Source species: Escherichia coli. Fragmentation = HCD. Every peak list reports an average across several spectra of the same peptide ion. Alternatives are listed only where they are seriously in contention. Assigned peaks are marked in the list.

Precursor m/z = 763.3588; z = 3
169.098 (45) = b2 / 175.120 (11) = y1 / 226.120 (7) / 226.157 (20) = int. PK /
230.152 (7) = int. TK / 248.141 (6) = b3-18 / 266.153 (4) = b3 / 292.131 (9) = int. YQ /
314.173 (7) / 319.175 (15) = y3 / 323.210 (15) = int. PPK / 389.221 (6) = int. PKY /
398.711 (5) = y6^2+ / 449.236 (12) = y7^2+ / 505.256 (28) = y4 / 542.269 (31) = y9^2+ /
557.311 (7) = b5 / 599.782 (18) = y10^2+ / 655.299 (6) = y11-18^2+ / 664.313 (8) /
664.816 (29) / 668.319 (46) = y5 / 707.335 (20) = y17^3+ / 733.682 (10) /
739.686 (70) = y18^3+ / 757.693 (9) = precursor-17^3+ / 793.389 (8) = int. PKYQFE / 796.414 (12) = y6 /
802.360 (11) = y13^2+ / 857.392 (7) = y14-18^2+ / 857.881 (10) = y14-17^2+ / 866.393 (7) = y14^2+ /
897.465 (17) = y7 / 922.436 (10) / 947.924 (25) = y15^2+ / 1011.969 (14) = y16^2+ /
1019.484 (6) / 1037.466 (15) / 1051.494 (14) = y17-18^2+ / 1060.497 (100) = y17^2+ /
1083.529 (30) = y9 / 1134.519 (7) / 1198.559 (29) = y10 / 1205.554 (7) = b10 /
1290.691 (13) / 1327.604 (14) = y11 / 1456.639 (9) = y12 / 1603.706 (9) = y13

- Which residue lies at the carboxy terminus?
  Arginine, written R.

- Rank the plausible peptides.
  1. APPKYQFEEN[Deamidated]GETKYWSGR (prob. 0.99)